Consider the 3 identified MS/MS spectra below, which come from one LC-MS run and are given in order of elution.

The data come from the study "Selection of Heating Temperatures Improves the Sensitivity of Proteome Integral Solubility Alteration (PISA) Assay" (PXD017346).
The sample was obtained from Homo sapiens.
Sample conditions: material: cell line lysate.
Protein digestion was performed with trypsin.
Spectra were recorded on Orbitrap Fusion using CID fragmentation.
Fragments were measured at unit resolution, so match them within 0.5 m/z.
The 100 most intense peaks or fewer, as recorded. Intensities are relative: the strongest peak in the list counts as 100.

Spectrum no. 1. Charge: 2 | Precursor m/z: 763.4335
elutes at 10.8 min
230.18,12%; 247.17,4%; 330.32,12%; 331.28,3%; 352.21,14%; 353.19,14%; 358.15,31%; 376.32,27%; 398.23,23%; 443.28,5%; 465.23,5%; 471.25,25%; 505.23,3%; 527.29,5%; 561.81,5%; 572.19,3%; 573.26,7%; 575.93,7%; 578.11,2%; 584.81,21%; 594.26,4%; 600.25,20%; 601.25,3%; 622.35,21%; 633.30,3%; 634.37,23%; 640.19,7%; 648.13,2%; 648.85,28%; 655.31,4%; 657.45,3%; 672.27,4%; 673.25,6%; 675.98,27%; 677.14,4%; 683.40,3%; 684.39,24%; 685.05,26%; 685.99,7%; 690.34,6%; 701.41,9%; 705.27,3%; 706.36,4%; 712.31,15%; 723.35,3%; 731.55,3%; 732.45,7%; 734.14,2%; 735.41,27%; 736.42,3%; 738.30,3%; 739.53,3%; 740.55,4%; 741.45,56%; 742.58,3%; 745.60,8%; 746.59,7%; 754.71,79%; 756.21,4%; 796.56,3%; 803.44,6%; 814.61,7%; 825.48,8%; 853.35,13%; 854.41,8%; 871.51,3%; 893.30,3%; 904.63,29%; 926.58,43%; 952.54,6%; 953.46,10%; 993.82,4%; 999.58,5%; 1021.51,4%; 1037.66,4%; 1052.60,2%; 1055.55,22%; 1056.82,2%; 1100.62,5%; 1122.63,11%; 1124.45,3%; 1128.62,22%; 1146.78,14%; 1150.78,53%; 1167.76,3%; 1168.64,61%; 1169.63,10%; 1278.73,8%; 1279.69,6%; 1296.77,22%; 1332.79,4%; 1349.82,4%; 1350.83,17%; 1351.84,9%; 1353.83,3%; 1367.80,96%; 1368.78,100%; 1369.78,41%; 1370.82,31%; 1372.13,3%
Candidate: (+229.16)-QLETLGQEK(+229.16) with a sodium ion in place of a proton (+21.982 Da); the site is not settled
ID confidence: 90%
Marked peaks: 376.32: y1; 527.29: y2; 655.31: y3; 712.31: y4; 825.48: y5; 926.58: y6; 1055.55: y7; 1168.64: y8; 584.81: y8++; 358.15: b1; 471.25: b2; 600.25: b3; 701.41: b4; 814.61: b5; 871.51: b6; 999.58: b7; 1150.78: b8; 1037.66: y7-H2O; 683.40: b4-H2O; 684.39: b4-NH3; 796.56: b5-H2O; 330.32: a1; 443.28: a2; 1122.63: a8; 754.71: precursor-H2O++; 601.25: b3 isotope; 1169.63: y8 isotope

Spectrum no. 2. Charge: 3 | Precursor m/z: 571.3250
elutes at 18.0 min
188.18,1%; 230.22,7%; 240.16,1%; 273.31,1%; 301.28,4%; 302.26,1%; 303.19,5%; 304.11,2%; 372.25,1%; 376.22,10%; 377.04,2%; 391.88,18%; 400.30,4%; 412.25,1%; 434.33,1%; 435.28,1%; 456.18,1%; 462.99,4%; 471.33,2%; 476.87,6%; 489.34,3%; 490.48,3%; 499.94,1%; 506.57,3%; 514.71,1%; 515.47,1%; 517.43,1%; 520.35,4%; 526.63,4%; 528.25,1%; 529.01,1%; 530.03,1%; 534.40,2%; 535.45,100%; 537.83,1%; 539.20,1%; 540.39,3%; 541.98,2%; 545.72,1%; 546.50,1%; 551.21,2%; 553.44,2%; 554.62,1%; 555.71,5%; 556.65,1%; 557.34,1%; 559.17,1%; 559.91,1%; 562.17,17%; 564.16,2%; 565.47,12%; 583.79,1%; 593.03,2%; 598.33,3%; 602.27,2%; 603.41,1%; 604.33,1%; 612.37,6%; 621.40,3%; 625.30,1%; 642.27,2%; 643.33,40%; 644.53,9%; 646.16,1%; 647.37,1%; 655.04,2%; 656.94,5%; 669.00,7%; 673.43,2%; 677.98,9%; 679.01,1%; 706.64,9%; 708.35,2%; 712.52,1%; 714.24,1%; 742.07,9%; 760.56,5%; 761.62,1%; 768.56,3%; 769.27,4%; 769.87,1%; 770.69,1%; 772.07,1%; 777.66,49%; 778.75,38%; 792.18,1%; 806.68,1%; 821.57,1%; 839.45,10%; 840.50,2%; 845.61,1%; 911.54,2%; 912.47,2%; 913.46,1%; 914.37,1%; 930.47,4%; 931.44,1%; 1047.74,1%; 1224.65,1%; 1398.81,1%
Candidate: (+229.16)-AVAGDASESALLK(+229.16) plus a sodium ion in place of a proton (+21.982 Da), site not determined
ID confidence: 90%
Marked peaks: 376.22: y1; 489.34: y2; 760.56: y5; 535.45: y8++; 621.40: y10++; 656.94: y11++; 706.64: y12++; 301.28: b1; 400.30: b2; 643.33: b5; 476.87: b8++; 520.35: b9++; 555.71: b10++; 669.00: b12++; 565.47: precursor-H2O+++; 377.04: y1 isotope; 644.53: b5 isotope; 761.62: y5 isotope

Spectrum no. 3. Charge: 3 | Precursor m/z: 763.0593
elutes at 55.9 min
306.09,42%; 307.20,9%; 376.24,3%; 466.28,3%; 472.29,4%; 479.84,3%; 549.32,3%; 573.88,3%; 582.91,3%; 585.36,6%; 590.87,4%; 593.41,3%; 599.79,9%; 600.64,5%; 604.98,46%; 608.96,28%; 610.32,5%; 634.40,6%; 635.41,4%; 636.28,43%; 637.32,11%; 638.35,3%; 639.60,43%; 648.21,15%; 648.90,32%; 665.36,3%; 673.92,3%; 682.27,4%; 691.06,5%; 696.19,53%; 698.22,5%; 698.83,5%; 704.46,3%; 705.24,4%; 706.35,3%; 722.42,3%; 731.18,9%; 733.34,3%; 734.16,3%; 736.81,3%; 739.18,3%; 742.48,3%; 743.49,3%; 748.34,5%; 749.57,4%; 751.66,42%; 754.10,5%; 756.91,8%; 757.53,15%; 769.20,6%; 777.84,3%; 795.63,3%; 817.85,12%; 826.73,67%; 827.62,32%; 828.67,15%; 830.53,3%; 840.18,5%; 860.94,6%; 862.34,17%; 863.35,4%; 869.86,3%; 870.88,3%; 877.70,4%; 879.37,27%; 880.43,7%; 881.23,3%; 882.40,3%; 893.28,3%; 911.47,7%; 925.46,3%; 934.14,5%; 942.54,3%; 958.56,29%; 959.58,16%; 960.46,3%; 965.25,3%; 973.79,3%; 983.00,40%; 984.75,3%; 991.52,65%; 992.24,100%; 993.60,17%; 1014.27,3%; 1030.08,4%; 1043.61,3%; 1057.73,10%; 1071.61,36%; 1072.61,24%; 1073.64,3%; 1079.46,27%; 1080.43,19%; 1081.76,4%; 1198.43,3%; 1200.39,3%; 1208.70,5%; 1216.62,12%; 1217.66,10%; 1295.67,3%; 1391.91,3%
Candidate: (+229.16)-EILLEMIHSIQN(+0.98)SQDMR
ID confidence: 98%
Marked peaks: 306.09: y2; 549.32: y4; 636.28: y5; 879.37: y7; 1079.46: y9; 1216.62: y10; 608.96: y10++; 665.36: y11++; 731.18: y12++; 472.29: b2; 585.36: b3; 958.56: b6; 1071.61: b7; 1208.70: b8; 604.98: b8++; 1295.67: b9; 648.21: b9++; 826.73: b12++; 934.14: b14++; 991.52: b15++; 733.34: y6-H2O; 862.34: y7-NH3; 599.79: y10-H2O++; 639.60: b9-H2O++; 696.19: b10-H2O++; 817.85: b12-H2O++ or b12-NH3++; 983.00: b15-H2O++ or b15-NH3++; 637.32: y5 isotope; 863.35: y7-NH3 isotope; 880.43: y7 isotope; 959.58: b6 isotope; 1072.61: b7 isotope; 1080.43: y9 isotope; 1217.66: y10 isotope